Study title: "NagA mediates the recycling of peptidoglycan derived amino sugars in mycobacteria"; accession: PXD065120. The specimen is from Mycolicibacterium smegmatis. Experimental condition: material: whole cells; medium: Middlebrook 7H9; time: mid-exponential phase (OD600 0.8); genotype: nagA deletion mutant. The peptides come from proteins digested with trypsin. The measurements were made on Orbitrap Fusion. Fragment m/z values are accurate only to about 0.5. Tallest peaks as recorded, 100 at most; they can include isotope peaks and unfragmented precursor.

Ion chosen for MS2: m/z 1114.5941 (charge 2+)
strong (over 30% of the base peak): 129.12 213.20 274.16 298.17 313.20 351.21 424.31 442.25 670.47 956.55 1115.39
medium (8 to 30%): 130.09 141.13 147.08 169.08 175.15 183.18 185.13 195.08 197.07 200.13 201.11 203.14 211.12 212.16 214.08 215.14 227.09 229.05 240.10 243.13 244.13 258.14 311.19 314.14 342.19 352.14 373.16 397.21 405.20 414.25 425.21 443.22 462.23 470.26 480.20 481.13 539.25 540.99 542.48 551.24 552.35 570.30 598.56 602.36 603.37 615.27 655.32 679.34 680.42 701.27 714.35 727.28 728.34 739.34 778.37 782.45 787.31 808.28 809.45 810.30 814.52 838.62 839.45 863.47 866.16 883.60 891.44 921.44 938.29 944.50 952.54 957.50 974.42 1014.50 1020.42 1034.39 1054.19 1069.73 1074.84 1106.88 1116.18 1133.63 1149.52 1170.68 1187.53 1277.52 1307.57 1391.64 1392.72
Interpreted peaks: 147.08 (y1) | 351.21 (y3) | 480.20 (y4) | 551.24 (y5) | 679.34 (y6) | 808.28 (y7) | 921.44 (y8) | 1277.52 (y11) | 200.13 (b2) | 313.20 (b3) | 442.25 (b4) | 539.25 (b5) | 739.34 (b7) | 129.12 (y1-H2O) | 462.23 (y4-H2O) | 183.18 (b2-NH3) | 424.31 (b4-H2O) | 414.25 (a4) | 443.22 (b4 iso1)
Best hit: KALEPAEVLENLLEQAEGFK [firm, 99%]
Modified residues: none; Elemental formula: C100H162N24O33; Theoretical neutral mass: 2227.1736 Da; Mass error: +0.0 ppm; Source protein: Adenylosuccinate synthetase (purA, A0QQH7); Location: 179-198